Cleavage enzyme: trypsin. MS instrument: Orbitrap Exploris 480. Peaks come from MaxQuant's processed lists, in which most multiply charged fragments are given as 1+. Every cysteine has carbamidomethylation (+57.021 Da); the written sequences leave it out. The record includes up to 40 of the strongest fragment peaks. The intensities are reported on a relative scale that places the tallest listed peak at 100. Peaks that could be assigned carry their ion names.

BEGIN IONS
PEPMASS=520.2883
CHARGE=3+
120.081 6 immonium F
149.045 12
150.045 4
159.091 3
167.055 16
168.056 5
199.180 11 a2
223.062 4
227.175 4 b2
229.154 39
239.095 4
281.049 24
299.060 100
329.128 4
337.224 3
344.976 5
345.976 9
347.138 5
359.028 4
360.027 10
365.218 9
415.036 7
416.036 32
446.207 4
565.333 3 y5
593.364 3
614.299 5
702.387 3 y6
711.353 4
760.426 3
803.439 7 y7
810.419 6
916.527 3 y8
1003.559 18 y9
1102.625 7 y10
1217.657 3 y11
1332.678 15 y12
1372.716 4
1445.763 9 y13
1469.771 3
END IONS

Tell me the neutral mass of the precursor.
1557.843 Da; that is (m/z − 1.00728) times 3.

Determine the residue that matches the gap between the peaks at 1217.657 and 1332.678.
The match is aspartate (D): gap 115.021, residue mass 115.027.

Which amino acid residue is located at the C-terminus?
Residue: lysine (K).

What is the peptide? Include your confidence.
* ILDDVSLTHLTFGK (confidence 99%)

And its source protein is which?
Prohibitin 1 (PHB1, P35232), residues 164 to 177.